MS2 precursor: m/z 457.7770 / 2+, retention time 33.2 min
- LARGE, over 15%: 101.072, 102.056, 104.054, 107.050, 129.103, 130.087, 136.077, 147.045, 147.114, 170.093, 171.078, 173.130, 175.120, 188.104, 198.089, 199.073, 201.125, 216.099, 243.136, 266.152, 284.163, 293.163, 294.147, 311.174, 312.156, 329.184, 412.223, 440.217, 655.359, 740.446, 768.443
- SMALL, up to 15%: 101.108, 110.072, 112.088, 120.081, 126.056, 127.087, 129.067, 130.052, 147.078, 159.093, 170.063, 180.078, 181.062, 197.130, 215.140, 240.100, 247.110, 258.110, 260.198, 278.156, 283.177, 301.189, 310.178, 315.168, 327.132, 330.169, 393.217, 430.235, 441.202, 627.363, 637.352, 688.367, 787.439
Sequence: RPGGLSSLK (probable, 85%) or something unlisted (unlikely, 15%)
PTMs: none
Chemical formula: C39H71N13O12
Mass error: +5.4 ppm
Bond coverage: 2 of 8
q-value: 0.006
Source protein: Nucleoporin Nup133/Nup155-like N-terminal domain-containing protein (A0A8R2R3M0)
Position in protein: 25-33
Protein's organism: Bombyx mori
Observed mass: 913.539 Da
Fragment annotation:
ion	m/z
imm. K	101.108
imm. R-NH3	112.088
y1-H2O	129.103
y1-NH3	130.087
y1	147.114
y2	260.198
b7-H2O	637.352
b7	655.359
a8	740.446
b8	768.443

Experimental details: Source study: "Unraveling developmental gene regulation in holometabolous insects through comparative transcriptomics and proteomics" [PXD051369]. The biological source of the sample is Bombyx mori. Sample conditions: material: whole animal; time: egg, freshly laid (white); stage: egg. The proteins underwent trypsin digestion. Fragmentation by HCD; spectra measured on Orbitrap Exploris 480.